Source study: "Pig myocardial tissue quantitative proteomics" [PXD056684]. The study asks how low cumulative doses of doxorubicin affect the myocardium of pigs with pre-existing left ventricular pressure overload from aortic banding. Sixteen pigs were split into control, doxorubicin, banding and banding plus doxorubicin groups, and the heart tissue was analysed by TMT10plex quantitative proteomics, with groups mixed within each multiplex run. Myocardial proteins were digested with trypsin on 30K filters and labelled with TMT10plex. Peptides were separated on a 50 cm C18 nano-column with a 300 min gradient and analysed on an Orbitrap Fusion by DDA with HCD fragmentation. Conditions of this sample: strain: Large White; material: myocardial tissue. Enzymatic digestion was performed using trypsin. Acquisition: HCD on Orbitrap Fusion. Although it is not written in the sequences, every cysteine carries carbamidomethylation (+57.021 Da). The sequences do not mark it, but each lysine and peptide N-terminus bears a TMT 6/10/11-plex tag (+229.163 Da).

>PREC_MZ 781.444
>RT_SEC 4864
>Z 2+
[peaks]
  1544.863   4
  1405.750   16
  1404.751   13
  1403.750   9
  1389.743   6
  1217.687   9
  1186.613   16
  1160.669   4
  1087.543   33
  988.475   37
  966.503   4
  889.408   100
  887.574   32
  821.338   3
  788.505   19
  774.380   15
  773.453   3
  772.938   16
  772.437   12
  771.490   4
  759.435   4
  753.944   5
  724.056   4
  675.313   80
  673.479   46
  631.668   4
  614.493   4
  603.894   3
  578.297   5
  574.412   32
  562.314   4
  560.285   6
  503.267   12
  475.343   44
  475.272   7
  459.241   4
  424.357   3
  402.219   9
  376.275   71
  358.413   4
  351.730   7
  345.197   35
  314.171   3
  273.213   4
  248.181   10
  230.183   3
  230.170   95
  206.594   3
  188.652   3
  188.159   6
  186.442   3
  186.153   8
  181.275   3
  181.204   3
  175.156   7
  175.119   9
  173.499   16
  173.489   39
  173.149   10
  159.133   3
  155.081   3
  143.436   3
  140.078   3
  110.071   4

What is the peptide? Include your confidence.
DGTGDVDVVVK
Reliability: high, 99%
Not ruled out: n/a

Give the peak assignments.
| m/z | ion |
|---|---|
| 230.170 | intact tag |
| 314.171 | int VDV |
| 345.197 | b1 |
| 376.275 | y1 |
| 402.219 | b2 |
| 475.272 | a3 |
| 475.343 | y2 |
| 503.267 | b3 |
| 560.285 | b4 |
| 574.412 | y3 |
| 673.479 | y4 |
| 675.313 | b5 |
| 772.437 | p-H2O(2+) |
| 772.938 | p-H2O(2+) isotope |
| 774.380 | b6 |
| 788.505 | y5 |
| 887.574 | y6 |
| 889.408 | b7 |
| 988.475 | b8 |
| 1087.543 | b9 |
| 1160.669 | y9 |
| 1186.613 | b10 |
| 1217.687 | y10 |

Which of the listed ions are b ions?
b1, b2, b3, b4, b5, b6, b7, b8, b9 and b10.

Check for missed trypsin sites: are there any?
None.